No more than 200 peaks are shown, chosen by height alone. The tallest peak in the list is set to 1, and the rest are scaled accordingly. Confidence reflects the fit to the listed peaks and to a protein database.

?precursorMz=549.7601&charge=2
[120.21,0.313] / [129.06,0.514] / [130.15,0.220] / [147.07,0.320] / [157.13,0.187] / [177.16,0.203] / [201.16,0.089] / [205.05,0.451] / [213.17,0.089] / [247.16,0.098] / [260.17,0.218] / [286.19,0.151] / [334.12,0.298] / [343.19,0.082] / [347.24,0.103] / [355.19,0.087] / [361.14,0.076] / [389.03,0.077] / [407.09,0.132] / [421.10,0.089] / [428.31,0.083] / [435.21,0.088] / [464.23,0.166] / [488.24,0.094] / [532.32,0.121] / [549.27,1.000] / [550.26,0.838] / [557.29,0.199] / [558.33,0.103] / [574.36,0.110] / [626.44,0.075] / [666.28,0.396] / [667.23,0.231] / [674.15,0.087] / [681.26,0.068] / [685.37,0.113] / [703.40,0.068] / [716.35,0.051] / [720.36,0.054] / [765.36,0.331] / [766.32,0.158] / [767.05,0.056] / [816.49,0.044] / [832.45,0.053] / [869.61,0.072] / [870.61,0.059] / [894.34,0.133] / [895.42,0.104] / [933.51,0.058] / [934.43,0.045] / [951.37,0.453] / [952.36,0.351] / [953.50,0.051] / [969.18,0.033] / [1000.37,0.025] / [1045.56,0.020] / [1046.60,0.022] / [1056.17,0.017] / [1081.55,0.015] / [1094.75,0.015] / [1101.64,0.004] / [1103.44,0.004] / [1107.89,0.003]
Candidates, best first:
1. FGEVSDCTIK (prob. 99%)
Chemical formula: C47H75N11O17S; Monoisotopic mass: 1097.5063 Da; Error: -0.6 ppm; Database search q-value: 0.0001; Order taken from the database: S5-D6
Fragment assignments:
147.07	y1+
260.17	y2+
361.14	y3+
464.23	y4+
666.28	y6+
765.36	y7+
894.34	y8+
951.37	y9+
205.05	b2+
334.12	b3+
129.06	y1-H2O+
343.19	y3-H2O+
177.16	a2+
766.32	y7+ 13C

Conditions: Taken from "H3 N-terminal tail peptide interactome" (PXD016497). The sample comes from Xenopus laevis. Sample details: material: egg extract; extract: biotinylated H3.3 N-terminal tail peptide pull-down, streptavidin beads. Protein cleavage by trypsin. Recorded with HCD fragmentation (instrument: Orbitrap Fusion). MS2 resolution: low (0.5 m/z tolerance).